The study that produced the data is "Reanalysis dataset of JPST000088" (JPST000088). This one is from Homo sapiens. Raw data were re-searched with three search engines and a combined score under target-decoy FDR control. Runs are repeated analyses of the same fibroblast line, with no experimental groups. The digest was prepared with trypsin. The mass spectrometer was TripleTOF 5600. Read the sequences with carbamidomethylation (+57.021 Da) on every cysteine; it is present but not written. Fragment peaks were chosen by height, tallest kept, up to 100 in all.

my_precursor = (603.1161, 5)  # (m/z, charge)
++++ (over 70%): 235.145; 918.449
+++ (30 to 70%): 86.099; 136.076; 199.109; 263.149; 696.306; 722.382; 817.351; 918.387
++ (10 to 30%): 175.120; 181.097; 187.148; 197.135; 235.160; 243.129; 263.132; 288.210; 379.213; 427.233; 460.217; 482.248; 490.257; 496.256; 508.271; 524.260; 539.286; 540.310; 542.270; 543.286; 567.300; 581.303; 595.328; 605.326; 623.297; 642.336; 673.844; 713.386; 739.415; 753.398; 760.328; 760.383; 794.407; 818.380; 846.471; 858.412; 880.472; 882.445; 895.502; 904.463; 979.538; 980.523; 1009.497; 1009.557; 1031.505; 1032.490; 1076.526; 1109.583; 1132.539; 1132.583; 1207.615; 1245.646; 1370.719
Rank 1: VYVYLQHPAGIEPTPTLTLTGHDEFGR, probability 0.90
Mods: none
Molecular formula: C138H207N35O41
Theoretical neutral mass: 3010.5189 Da
Bond coverage: 10 of 26
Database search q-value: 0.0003
Species: Homo sapiens
Order taken from the database: V1-E12, P13-T14, L19-T20, H22-E24, F25-G26
Interpreted peaks:
86.099  imm L/I
136.076  imm Y
175.120  y1
235.145  a2
379.213  y3
673.844  y12^2
722.382  y13^2
760.328  y6
817.351  y7
1031.505  y9
1132.539  y10
1245.646  y11
1370.719  b12